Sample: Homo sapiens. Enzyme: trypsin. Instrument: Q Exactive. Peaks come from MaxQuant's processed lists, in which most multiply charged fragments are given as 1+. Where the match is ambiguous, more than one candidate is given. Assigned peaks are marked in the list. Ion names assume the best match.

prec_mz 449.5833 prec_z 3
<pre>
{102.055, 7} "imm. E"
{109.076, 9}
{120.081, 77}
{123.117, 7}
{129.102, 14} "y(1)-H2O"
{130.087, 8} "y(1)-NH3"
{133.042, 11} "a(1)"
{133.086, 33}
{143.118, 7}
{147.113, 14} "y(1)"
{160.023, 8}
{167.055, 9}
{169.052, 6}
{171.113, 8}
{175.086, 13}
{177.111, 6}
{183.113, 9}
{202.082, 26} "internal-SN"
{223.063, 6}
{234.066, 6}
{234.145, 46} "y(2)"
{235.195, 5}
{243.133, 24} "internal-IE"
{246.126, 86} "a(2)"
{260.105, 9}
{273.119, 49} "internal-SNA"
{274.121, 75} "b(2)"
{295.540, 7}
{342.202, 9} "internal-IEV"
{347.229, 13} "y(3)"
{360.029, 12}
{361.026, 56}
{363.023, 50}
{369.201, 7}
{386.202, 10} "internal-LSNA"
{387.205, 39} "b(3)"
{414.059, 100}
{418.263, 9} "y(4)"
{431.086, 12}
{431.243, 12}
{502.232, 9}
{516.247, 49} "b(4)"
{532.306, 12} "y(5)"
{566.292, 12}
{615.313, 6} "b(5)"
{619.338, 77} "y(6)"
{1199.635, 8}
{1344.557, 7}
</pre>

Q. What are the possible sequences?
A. C[Carbamidomethyl]IIEVLSNALSK (confident)

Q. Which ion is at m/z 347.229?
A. The ion y(3) gives the peak at m/z 347.229; it corresponds to the last 3 residues (LSK), charge 1+.

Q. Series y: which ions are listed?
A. y1, y2, y3, y4, y5 and y6.

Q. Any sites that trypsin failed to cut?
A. There are none.

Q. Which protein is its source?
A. Secretogranin-1 (CHGB, P05060), residues 36 to 47.